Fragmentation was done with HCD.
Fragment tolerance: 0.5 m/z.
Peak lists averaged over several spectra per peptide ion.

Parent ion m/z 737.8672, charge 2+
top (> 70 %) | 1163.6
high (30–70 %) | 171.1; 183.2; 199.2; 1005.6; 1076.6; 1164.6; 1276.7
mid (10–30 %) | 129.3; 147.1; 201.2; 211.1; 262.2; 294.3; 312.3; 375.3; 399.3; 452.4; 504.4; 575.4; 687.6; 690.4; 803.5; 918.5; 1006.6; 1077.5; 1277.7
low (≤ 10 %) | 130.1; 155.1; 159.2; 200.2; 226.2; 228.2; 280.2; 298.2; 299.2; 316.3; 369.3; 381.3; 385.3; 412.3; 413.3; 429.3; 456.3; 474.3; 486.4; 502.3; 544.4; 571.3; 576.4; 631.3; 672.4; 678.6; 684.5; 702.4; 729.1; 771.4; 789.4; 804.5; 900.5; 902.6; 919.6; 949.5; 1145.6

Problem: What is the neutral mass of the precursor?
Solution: With 1.00728 as the proton mass, (m/z − 1.00728) × 2 = 1473.720 Da.

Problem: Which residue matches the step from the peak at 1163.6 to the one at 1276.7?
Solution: A difference of 113.1 is observed; it matches leucine or isoleucine (L/I), residue mass 113.1.

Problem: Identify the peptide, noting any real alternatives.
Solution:
1) TPISASDLDAELDK	99%

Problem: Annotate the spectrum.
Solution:
* 147.1 = y1
* 171.1 = a2
* 199.2 = b2
* 262.2 = y2
* 294.3 = b3-H2O
* 312.3 = b3
* 375.3 = y3
* 381.3 = b4-H2O
* 399.3 = b4
* 452.4 = b5-H2O
* 486.4 = y4-H2O
* 504.4 = y4
* 575.4 = y5
* 576.4 = y5 13C
* 687.6 = y13^2
* 690.4 = y6
* 729.1 = precursor-H2O^2
* 803.5 = y7
* 804.5 = y7 13C
* 918.5 = y8
* 919.6 = y8 13C
* 1005.6 = y9
* 1006.6 = y9 13C
* 1076.6 = y10
* 1077.5 = y10 13C
* 1145.6 = y11-H2O
* 1163.6 = y11
* 1164.6 = y11 13C
* 1276.7 = y12
* 1277.7 = y12 13C

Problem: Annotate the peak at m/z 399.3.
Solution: At m/z 399.3: b4, corresponding to the first 4 residues (TPIS), charge 1+.

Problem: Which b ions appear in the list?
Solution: b2, b3 and b4.

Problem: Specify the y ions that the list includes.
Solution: y1, y2, y3, y4, y5, y6, y7, y8, y9, y10, y11, y12 and y13.